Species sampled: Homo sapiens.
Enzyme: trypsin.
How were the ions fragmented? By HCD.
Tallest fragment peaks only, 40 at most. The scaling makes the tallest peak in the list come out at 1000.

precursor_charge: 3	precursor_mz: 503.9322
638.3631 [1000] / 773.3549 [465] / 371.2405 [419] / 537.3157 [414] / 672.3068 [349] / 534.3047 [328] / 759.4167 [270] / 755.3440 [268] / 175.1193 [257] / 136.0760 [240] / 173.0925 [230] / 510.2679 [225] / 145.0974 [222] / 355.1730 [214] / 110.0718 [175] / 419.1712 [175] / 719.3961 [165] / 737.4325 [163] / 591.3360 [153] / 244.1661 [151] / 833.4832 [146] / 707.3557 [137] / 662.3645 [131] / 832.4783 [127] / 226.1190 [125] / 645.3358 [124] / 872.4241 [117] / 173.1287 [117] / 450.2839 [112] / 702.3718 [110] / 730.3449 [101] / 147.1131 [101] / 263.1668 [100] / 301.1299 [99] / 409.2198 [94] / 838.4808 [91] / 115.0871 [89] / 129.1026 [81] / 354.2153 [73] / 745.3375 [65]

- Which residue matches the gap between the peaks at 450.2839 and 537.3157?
  Between the peaks lies a gap of 87.0318, matching serine (S), for which the residue mass is 87.0320.

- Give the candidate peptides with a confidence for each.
  (carb)-GANRTETVTSFRK
Assignment confidence: near certain, 99%

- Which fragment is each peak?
  638.3631 y5, 773.3549 b7, 537.3157 y4, 672.3068 b6, 755.3440 b7-H2O, 737.4325 y6, 872.4241 b8, 450.2839 y3, 147.1131 y1, 838.4808 y7, 129.1026 y1-H2O

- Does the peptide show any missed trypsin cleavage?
  Yes, 2; the enzyme did not cut after R4 and R12.

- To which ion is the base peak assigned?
  Peak m/z 638.3631 -> y5: the last 5 residues (TSFRK), charge 1+.

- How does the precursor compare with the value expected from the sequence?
  Error +3.5 ppm vs. calculated m/z 503.9305.

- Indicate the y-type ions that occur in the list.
  y1, y3, y4, y5, y6 and y7.